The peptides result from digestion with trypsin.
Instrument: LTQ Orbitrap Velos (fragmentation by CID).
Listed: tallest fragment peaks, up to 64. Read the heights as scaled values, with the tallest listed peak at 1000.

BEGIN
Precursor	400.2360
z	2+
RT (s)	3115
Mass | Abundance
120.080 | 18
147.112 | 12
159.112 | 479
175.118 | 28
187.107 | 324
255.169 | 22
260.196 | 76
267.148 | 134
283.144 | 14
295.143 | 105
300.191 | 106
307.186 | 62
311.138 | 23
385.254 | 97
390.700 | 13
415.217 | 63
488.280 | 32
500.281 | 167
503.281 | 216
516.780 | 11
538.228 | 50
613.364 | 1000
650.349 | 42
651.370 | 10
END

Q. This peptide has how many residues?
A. It contains 7 residues.

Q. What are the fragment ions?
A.
175.118: y_1 +R
385.254: y_3 +PI
500.281: y_4 +D
613.364: y_5 +L
307.186: y_5++
187.107: b_2 +SV
300.191: b_3 +L
415.217: b_4 +D
159.112: a_2

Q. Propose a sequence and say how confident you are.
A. SVLDPIR (0.95)

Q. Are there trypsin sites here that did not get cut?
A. Missed sites: 0.

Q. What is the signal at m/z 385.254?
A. The peak at m/z 385.254 is y_3: the last 3 residues (PIR), charge 1+.